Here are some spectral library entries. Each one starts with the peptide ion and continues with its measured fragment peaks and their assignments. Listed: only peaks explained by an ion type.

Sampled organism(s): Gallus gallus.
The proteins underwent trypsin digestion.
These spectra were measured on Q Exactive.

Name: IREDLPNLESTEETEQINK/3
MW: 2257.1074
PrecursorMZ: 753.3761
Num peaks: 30
102.055 220 imm. E
147.110 172 y1+
212.103 296 int PN
231.098 107 int TE
244.129 97 y2-NH3+
261.156 335 y2+
325.187 70 int LPN
359.154 98 int TEQ
362.700 139 b6++
374.241 133 y3+
419.725 181 b7++
476.267 188 b8++
485.276 62 y4-NH3+
502.300 131 y4+
514.263 348 b4+
627.347 806 b5+
631.344 101 y5+
732.387 290 y6+
838.435 999 b7+
843.417 67 y7-H2O+
861.432 237 y7+
923.533 158 a8+
951.525 274 b8+
972.464 67 y8-H2O+
990.477 221 y8+
1080.570 305 b9+
1091.517 136 y9+
1167.588 69 b10+
1178.557 315 y10+
1307.602 123 y11+
Probability correct: 99%

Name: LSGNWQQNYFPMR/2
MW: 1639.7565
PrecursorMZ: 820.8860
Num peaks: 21
101.071 228 imm. Q
120.081 212 imm. F
136.076 395 imm. Y
159.092 388 imm. W
173.129 538 a2+
175.119 577 y1+
201.124 698 b2+
240.135 97 b3-H2O+
259.104 171 int SGN
306.159 88 y2+
386.185 224 y3-NH3+
403.212 999 y3+
445.182 104 int SGNW
541.248 144 b5-NH3+
550.283 553 y4+
558.270 137 b5+
713.342 276 y5+
827.384 489 y6+
955.444 832 y7+
1083.502 602 y8+
1269.577 336 y9+
Probability correct: 99%

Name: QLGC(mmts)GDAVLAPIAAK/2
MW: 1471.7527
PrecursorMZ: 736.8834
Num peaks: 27
143.118 72 int LG-CO
147.112 295 y1+
171.113 86 int LG
201.120 124 y2-NH3+
214.155 739 a2+
218.149 233 y2+
225.123 279 b2-NH3+
242.149 280 b2+
289.187 348 y3+
322.054 159 int C(mmts)GD
353.218 178 int APIA
379.075 157 int GC(mmts)GD
431.141 101 b4-NH3+
488.163 65 b5-NH3+
499.325 999 y5+
570.361 428 y6+
674.231 164 b7-NH3+
683.445 579 y7+
727.880 359 prec-H2O++
772.306 132 b8-H2O+
782.514 264 y8+
853.550 237 y9+
956.430 191 b10-H2O+
968.579 86 y10+
1025.602 164 y11+
1174.589 67 y12+
1231.618 288 y13+
Probability correct: 99%